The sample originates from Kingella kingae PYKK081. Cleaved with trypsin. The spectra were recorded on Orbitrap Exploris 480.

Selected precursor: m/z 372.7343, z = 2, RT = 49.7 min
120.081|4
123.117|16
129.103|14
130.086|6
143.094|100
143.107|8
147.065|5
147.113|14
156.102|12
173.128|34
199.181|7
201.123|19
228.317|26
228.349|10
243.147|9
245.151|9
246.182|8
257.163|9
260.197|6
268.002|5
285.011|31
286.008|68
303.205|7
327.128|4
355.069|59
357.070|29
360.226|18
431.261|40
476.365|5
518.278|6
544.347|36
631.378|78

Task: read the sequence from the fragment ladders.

Neutral precursor mass: 743.454 Da, from m/z 372.7343 at charge 2+.

Here is the y series, read from the C-terminus and starting from water plus a proton (19.018):
y1 147.113: +128.095 = K
y2 246.182: +99.069 = V
y3 303.205: +57.023 = G
y4 360.226: +57.021 = G
y5 431.261: +71.035 = A
y6 544.347: +113.086 = L/I
y7 631.378: +87.031 = S
Subtract the last y ion from the whole peptide (MH+): 113.08 = L/I

The peptide matched here is LSLAGGVK; its mass is calculated as 743.454 Da. Note that the steps do not separate L from I.

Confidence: confident
Peak labels:
- 147.113: y1+
- 246.182: y2+
- 303.205: y3+
- 360.226: y4+
- 431.261: y5+
- 544.347: y6+
- 631.378: y7+
- 201.123: b2+
- 129.103: y1-H2O+
- 130.086: y1-NH3+
- 173.128: a2+